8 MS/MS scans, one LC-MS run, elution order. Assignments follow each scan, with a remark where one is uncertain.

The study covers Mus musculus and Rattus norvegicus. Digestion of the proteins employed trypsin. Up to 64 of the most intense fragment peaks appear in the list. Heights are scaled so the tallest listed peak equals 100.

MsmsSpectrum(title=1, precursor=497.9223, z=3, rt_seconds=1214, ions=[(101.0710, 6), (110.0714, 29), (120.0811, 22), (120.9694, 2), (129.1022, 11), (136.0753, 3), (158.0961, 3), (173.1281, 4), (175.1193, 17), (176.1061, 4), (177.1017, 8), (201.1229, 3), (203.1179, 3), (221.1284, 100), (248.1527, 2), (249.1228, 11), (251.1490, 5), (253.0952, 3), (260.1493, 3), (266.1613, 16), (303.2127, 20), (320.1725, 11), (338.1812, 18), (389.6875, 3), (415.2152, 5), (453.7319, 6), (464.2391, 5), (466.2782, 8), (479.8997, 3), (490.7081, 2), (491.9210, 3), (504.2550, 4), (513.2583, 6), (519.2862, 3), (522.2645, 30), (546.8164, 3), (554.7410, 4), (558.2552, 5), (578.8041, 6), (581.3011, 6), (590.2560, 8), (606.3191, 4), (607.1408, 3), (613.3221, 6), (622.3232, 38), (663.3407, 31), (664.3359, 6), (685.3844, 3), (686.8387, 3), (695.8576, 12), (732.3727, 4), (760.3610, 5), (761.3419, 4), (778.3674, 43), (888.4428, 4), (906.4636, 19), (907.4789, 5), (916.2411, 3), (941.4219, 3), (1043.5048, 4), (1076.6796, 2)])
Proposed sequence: TFSLHKN[+0.9840]GSSEKR, probability 0.99
Identified fragments: H immonium = 110.07; F immonium = 120.08; int(SL-CO) = 173.13; y1 = 175.12; int(SL) = 201.12; a2 = 221.13; b2 = 249.12; int(LH) = 251.15; y4 2+ = 260.15; int(HK) = 266.16; y2 = 303.21; int(SLH-H2O) = 320.17; int(SLH) = 338.18; y7 2+ = 389.69; b7 2+ = 415.22; y8 2+ = 453.73; y12 3+ = 464.24; int(SLHK) = 466.28; precursor-H2O 3+ = 491.92; y9-H2O 2+ = 513.26; y4 = 519.29; y9 2+ = 522.26; y10 2+ = 578.80; y5 = 606.32; y11-H2O 2+ = 613.32; y11 2+ = 622.32; y6 = 663.34; y12 2+ = 695.86; y7-H2O = 760.36; y7-NH3 = 761.34; y7 = 778.37; y8-H2O = 888.44; y8 = 906.46

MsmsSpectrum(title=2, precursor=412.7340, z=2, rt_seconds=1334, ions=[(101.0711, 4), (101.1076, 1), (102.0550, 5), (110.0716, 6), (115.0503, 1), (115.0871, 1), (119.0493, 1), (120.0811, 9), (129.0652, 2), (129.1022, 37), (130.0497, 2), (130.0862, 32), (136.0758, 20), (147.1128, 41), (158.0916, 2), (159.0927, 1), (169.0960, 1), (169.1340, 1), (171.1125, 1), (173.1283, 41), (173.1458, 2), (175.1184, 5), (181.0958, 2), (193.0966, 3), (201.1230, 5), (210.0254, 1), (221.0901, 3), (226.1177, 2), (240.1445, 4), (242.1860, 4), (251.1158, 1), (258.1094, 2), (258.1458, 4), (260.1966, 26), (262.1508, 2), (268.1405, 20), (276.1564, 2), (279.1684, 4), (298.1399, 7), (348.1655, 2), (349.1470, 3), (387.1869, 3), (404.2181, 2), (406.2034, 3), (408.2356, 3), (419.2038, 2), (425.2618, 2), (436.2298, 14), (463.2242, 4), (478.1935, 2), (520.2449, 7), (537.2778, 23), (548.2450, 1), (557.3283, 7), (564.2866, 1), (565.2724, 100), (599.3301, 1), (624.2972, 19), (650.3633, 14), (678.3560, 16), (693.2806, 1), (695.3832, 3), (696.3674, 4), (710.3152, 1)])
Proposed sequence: Q[-17.0265]RPAEIK, probability 0.60
Identified fragments: K immonium = 101.11; E immonium = 102.06; y1-H2O = 129.10; y1-NH3 = 130.09; y1 = 147.11; int(PA) = 169.10; a2 = 240.14; y2-H2O = 242.19; b2-NH3 = 251.12; y2 = 260.20; b2 = 268.14; y5 2+ = 279.17; int(PAE) = 298.14; b3-NH3 = 348.17; precursor-NH3 2+ = 404.22; a4 = 408.24; b4-NH3 = 419.20; b4 = 436.23; a5 = 537.28; b5-NH3 = 548.25; y5 = 557.33; b5 = 565.27; a6 = 650.36; b6 = 678.36

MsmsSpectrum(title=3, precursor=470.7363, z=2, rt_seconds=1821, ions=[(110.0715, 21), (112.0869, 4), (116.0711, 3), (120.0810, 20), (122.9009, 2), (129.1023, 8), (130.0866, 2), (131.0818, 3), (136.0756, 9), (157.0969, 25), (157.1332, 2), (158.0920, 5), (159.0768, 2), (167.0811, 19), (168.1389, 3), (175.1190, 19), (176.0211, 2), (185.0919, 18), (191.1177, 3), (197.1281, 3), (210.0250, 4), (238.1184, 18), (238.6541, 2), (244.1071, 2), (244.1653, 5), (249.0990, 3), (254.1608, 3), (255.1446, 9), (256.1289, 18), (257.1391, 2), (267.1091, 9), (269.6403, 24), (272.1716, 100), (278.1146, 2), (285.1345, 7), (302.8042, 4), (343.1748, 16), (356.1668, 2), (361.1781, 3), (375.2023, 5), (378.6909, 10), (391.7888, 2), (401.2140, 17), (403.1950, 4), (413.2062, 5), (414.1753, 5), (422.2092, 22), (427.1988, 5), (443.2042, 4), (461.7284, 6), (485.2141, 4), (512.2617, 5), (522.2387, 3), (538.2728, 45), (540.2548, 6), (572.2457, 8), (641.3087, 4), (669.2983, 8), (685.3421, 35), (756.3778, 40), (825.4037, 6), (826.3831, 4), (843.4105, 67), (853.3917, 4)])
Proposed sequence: PSAFHEPR, probability 0.99
Identified fragments: H immonium = 110.07; R-NH3 immonium = 112.09; F immonium = 120.08; int(SA-CO) = 131.08; a2 = 157.10; y1-NH3 = 158.09; int(SA) = 159.08; b2-H2O = 167.08; y1 = 175.12; b2 = 185.09; b3-H2O = 238.12; int(HE-H2O) = 249.10; y2-H2O = 254.16; y2-NH3 = 255.14; b3 = 256.13; int(FH-CO) = 257.14; int(HE) = 267.11; y4 2+ = 269.64; y2 = 272.17; int(FH) = 285.13; y5 2+ = 343.17; a4 = 375.20; y6 2+ = 378.69; y3 = 401.21; b4 = 403.20; y7-H2O 2+ = 413.21; int(FHE) = 414.18; y7 2+ = 422.21; int(SAFH) = 443.20; precursor-H2O 2+ = 461.73; int(AFHE) = 485.21; a5 = 512.26; y4 = 538.27; b5 = 540.25; b6 = 669.30; y5 = 685.34; y6 = 756.38; y7-H2O = 825.40; y7-NH3 = 826.38; y7 = 843.41

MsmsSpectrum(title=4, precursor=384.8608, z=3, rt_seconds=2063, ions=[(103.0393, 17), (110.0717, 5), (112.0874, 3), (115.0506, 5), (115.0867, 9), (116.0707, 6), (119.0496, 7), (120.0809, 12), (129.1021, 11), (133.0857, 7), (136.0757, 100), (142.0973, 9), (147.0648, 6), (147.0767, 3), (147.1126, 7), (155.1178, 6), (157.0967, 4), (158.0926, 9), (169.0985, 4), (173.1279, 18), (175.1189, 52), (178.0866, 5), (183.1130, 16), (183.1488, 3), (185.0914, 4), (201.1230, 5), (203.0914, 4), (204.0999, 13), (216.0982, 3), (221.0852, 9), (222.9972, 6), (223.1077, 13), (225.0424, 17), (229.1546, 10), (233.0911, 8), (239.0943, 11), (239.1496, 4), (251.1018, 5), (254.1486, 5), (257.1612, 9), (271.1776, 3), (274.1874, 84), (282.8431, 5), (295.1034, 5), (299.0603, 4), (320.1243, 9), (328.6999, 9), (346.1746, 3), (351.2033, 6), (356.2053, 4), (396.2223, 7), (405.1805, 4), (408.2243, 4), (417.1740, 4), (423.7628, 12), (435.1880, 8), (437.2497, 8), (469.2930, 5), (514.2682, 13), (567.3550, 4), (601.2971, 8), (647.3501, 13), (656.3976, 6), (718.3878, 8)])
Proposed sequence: YSSPAN[-17.0265]LYVR, probability 0.75
Identified fragments: R-NH3 immonium = 112.09; Y immonium = 136.08; int(SP-CO) = 157.10; y1-NH3 = 158.09; int(PA) = 169.10; y1 = 175.12; int(SP) = 185.09; a2 = 223.11; b2-H2O = 233.09; b2 = 251.10; y2-NH3 = 257.16; y2 = 274.19; b3-H2O = 320.12; y7 2+ = 408.22; b4-H2O = 417.17; b4 = 435.19; y3 = 437.25; y5 = 647.35; y6 = 718.39

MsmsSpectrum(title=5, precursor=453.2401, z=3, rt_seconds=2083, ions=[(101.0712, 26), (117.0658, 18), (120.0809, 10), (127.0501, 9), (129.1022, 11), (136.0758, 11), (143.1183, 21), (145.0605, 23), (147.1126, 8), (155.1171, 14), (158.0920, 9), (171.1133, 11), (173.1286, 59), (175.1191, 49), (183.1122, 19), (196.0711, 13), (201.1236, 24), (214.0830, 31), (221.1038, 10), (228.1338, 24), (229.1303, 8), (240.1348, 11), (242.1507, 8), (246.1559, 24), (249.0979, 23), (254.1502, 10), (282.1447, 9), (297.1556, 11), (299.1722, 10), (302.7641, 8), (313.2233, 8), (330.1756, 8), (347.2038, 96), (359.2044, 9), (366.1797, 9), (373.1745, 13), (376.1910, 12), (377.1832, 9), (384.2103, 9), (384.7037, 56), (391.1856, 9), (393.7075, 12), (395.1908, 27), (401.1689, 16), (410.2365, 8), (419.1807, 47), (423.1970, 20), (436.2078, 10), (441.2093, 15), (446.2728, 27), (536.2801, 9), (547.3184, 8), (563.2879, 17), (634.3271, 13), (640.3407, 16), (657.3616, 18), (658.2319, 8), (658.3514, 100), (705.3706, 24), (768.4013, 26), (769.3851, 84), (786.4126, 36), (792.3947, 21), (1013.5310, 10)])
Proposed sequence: GSSLGGLQQ[-17.0265]TVTAR, probability 0.75
Identified fragments: Q immonium = 101.07; a2 = 117.07; b2-H2O = 127.05; int(LG-CO) = 143.12; b2 = 145.06; y1-NH3 = 158.09; int(LG) = 171.11; int(SL-CO) = 173.13; y1 = 175.12; int(SL-H2O) = 183.11; int(SL) = 201.12; b3-H2O = 214.08; int(LGG) = 228.13; y2-NH3 = 229.13; int(LQ) = 242.15; y2 = 246.16; int(GLQ) = 299.17; y3-NH3 = 330.18; y3 = 347.20; y7-H2O 2+ = 384.70; y7 2+ = 393.71; b6-H2O = 441.21; y4 = 446.27; y5 = 547.32; y6-H2O = 640.34; y6 = 658.35; y7-H2O = 768.40; y7-NH3 = 769.39; y7 = 786.41; y10 = 1013.53

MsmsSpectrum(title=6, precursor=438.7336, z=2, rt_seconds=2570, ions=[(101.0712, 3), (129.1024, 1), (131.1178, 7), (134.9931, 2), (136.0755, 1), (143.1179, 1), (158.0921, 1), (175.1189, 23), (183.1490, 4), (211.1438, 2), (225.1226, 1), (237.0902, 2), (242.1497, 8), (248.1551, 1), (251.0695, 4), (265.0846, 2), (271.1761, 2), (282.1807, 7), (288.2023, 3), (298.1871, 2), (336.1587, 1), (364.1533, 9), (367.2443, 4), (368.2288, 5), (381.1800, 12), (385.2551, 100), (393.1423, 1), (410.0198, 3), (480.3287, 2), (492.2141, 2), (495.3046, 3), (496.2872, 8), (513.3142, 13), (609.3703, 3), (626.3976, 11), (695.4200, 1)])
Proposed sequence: VC[+47.9847]LQPIR, probability 0.90
Identified fragments: Q immonium = 101.07; y1-NH3 = 158.09; y1 = 175.12; int(PI-CO) = 183.15; int(PI) = 211.14; int(C[+47.9847]L-CO) = 237.09; int(LQ) = 242.15; b2 = 251.07; int(C[+47.9847]L) = 265.08; y2-NH3 = 271.18; y2 = 288.20; a3 = 336.16; b3 = 364.15; y3-H2O = 367.24; y3-NH3 = 368.23; y3 = 385.26; int(C[+47.9847]LQ) = 393.14; b4 = 492.21; y4-H2O = 495.30; y4-NH3 = 496.29; y4 = 513.31; y5-NH3 = 609.37; y5 = 626.40

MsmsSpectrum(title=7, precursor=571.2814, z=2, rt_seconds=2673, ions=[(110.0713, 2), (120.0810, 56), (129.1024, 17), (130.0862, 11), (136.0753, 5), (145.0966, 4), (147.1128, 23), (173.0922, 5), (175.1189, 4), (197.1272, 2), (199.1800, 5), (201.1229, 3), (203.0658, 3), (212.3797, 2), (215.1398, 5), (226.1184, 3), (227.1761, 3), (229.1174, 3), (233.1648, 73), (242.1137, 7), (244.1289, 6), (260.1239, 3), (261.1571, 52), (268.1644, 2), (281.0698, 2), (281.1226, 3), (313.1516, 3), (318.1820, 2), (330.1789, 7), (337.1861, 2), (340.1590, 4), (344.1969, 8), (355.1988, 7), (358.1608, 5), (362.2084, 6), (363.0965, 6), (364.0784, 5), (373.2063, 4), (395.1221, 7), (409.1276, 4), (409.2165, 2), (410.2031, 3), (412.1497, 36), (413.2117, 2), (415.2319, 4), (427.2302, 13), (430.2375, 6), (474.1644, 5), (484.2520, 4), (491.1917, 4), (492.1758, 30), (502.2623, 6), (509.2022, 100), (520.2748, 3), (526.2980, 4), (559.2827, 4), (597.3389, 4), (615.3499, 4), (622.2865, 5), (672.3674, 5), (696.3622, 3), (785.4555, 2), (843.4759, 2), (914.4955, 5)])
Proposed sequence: FITASLPC[+47.9847]NK, probability 0.80
Identified fragments: F immonium = 120.08; y1-H2O = 129.10; y1-NH3 = 130.09; int(TA-CO) = 145.10; y1 = 147.11; int(TA) = 173.09; int(IT-H2O) = 197.13; int(SL) = 201.12; int(IT) = 215.14; a2 = 233.16; int(TAS-H2O) = 242.11; y2-NH3 = 244.13; int(TAS) = 260.12; b2 = 261.16; b3-H2O = 344.20; b3 = 362.21; int(PC[+47.9847]N) = 363.10; int(ITAS) = 373.21; y3-NH3 = 395.12; y3 = 412.15; b4-H2O = 415.23; y4-H2O = 491.19; y4-NH3 = 492.18; b5-H2O = 502.26; y4 = 509.20; b5 = 520.27; b6-H2O = 615.35; y5 = 622.29

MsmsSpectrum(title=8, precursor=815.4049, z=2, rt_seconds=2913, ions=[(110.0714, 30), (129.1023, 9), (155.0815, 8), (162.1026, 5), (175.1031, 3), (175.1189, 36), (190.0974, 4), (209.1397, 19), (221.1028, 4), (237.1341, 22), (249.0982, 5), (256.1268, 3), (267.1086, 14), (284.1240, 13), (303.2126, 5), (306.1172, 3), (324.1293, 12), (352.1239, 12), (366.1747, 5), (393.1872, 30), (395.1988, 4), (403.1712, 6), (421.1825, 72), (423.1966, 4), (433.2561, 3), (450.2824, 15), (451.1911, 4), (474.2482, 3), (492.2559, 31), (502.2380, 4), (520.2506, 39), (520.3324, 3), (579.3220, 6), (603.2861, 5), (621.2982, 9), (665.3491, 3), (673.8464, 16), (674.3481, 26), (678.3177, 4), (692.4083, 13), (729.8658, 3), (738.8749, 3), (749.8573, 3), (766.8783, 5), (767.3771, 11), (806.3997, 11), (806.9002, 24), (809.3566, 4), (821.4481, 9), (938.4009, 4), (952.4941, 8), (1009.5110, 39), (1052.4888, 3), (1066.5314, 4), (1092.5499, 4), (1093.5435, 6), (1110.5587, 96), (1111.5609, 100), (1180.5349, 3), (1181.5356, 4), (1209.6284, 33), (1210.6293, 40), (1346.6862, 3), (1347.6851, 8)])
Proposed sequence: PGEHVTGMELEFKR, probability 0.99
Identified fragments: H immonium = 110.07; b2 = 155.08; y1 = 175.12; int(HV-CO) = 209.14; int(HV) = 237.13; int(EH-H2O) = 249.10; a3 = 256.13; int(EH) = 267.11; b3 = 284.12; y2 = 303.21; int(GEH-H2O) = 306.12; int(GEH) = 324.13; int(EHV) = 366.17; a4 = 393.19; b4-H2O = 403.17; b4 = 421.18; int(GEHV) = 423.20; y3-NH3 = 433.26; y3 = 450.28; a5 = 492.26; b5-H2O = 502.24; b5 = 520.25; y4 = 579.32; b6-H2O = 603.29; b6 = 621.30; y11 2+ = 673.85; y11 2+ isotope = 674.35; b7 = 678.32; y5 = 692.41; y13 2+ = 766.88; precursor-H2O 2+ = 806.40; b8 = 809.36; y6 = 821.45; b9 = 938.40; y7 = 952.49; y8 = 1009.51; y9-H2O = 1092.55; y9 = 1110.56; y9 isotope = 1111.56; b11 = 1180.53; b11 isotope = 1181.54; y10 = 1209.63; y10 isotope = 1210.63; y11 = 1346.69